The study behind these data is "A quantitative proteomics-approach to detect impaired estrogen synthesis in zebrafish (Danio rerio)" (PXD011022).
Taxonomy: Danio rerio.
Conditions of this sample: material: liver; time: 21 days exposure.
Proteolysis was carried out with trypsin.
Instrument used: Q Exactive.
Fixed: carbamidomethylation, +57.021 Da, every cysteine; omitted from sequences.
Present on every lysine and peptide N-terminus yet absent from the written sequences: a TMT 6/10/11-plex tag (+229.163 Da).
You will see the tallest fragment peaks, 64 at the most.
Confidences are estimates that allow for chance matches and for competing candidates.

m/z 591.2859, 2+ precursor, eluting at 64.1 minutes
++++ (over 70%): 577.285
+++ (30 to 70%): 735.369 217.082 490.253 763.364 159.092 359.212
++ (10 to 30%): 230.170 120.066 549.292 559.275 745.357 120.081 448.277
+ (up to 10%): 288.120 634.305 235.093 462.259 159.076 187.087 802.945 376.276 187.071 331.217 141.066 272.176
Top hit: EMSWIADT (very strong)
Molecular formula: C49[13C]4H81N10[15N]O17S
Precursor mass error: -5.5 ppm
Matched intensity: 89%
Backbone bonds with an ion: 6 of 7
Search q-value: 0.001
Termini: one end was not made by the enzyme
Order not fixed by the main ion series: I5-A6
Peak identities:
* 120.066 = y1
* 159.076 = int(AD-CO)
* 159.092 = immonium W
* 187.071 = int(AD)
* 217.082 = y2-H2O
* 230.170 = whole tag
* 235.093 = y2
* 288.120 = y3-H2O
* 331.217 = a1
* 359.212 = b1
* 462.259 = a2
* 490.253 = b2
* 549.292 = a3
* 559.275 = b3-H2O
* 577.285 = b3
* 735.369 = a4
* 745.357 = b4-H2O
* 763.364 = b4